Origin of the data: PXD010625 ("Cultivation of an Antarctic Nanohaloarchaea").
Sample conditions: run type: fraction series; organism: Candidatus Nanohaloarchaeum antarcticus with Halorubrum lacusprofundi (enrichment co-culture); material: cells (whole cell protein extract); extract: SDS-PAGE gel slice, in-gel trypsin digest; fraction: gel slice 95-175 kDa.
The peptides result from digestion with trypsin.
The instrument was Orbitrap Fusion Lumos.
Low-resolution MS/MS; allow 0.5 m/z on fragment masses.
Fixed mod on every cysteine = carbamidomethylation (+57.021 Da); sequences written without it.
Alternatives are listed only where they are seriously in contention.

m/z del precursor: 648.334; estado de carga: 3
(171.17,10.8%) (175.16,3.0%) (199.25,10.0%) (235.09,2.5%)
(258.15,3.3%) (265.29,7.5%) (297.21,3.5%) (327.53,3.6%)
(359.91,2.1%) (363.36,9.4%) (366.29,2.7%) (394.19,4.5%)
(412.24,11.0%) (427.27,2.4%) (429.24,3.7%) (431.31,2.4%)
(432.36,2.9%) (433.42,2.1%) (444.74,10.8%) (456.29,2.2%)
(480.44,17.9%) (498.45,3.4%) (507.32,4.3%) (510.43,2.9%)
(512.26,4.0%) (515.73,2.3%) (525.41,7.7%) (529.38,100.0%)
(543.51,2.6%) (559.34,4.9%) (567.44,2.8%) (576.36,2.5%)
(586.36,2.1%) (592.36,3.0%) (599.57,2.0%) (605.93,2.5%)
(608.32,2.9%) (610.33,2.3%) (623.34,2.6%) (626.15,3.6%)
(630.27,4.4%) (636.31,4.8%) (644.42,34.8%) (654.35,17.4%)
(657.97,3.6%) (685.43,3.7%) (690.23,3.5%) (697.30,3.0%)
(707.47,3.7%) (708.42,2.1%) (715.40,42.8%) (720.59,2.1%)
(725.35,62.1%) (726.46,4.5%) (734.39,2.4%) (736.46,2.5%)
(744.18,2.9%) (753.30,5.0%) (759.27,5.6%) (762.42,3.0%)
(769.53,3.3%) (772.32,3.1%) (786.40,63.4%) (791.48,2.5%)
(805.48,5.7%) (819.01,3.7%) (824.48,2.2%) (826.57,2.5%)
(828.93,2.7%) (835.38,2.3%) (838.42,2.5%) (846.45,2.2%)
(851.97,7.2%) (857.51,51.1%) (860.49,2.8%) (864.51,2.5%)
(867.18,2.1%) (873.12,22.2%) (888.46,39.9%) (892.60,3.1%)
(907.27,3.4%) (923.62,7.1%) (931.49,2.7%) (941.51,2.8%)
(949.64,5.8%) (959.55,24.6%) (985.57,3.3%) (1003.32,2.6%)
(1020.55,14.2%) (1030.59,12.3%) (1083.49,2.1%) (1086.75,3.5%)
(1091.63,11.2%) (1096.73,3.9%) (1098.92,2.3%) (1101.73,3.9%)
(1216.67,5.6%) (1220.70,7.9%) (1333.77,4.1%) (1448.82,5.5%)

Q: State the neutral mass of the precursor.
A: The m/z less the proton mass (1.00728), all multiplied by 3, is 1941.980 Da.

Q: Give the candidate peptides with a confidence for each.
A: VVPGAADLEAYAAADPSGLR (99%)

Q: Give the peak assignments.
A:
y_1+	175.16
y_4+	432.36
y_5+	529.38
y_6+	644.42
y_7+	715.40
y_8+	786.40
y_9+	857.51
y_10+	1020.55
y_11+	1091.63
y_12+	1220.70
y_13+	1333.77
y_14+	1448.82
y_14++	725.35
y_18++	873.12
b_2+	199.25
b_7+	610.33
b_10+	923.62
b_11+	1086.75
b_7-H2O+	592.36
a_2+	171.17

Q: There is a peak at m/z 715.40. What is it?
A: m/z 715.40 is due to y_7+, that is, the last 7 residues (ADPSGLR), charge 1+.

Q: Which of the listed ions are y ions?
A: y1, y4, y5, y6, y7, y8, y9, y10, y11, y12, y13, y14 and y18.

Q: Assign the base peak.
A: What appears at m/z 529.38 is y_5+, namely the last 5 residues (PSGLR), charge 1+.